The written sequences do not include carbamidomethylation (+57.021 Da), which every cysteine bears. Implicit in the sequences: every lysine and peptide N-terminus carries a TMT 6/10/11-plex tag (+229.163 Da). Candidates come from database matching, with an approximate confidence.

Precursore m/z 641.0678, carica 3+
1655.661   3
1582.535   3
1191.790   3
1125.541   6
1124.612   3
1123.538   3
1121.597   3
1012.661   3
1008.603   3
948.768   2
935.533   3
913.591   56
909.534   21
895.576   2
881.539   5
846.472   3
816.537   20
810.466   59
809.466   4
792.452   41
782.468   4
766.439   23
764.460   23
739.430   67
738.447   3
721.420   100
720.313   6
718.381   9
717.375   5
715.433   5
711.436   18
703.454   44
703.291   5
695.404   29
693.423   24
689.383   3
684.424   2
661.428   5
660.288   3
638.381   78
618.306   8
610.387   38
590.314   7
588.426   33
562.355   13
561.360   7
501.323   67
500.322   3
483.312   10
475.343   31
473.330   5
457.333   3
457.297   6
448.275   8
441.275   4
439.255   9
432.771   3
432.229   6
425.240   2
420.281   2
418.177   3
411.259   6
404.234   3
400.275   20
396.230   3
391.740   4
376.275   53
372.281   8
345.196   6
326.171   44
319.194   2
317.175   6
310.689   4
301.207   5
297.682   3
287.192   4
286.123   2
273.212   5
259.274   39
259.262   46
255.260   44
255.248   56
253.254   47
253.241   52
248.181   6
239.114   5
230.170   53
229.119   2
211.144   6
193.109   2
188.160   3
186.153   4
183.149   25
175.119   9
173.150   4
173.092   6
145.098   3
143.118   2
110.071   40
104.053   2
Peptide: GITHTAVVPLDLVK (prob. 0.99)
Modified residues: only the fixed ones
Monoisotopic mass: 1920.1814 Da
Intensity explained: 63%
Bonds covered: 13 of 13
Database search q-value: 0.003
Protein: Solute carrier family 25 (Mitochondrial phosphate transporter), member 3 (MGAL_10B006256, A0A8B6FIW7)
Position in protein: 103-116
Observed mass: 1920.182 Da
Residues whose order the peaks leave open: none
Peak labels: 110.07: imm H | 145.10: int TA-CO | 173.09: int TA | 183.15: int PL-CO | 211.14: int PL | 229.12: int LD | 230.17: intact tag | 239.11: int TH | 287.19: b1 | 310.69: b4-H2O²⁺ | 326.17: int PLD | 372.28: a2 | 376.28: y1 | 400.28: b2 | 425.24: int VPLD | 439.26: int PLDL | 457.30: y6²⁺ | 457.33: y2-H2O | 473.33: a3 | 475.34: y2 | 483.31: b3-H2O | 501.32: b3 | 588.43: y3 | 610.39: a4 | 638.38: b4 | 703.45: y4 | 711.44: a5 | 721.42: b5-H2O | 739.43: b5 | 764.46: b13-H2O²⁺ | 782.47: a6 | 792.45: b6-H2O | 810.47: b6 | 816.54: y5 | 881.54: a7 | 895.58: y6-H2O | 909.53: b7 | 913.59: y6 | 1008.60: b8 | 1012.66: y7

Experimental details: Sample: Mytilus galloprovincialis. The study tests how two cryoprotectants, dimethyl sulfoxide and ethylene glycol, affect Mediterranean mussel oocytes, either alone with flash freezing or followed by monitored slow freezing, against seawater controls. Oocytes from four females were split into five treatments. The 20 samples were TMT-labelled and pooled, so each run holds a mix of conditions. Sample details: material: oocytes; multiplexed conditions: seawater control, DMSO 1.5 M, ethylene glycol 1.5 M, each cryoprotectant with flash freezing or monitored slow freezing; fraction: 7. Cleaved with trypsin. Instrument used: LTQ Orbitrap Elite.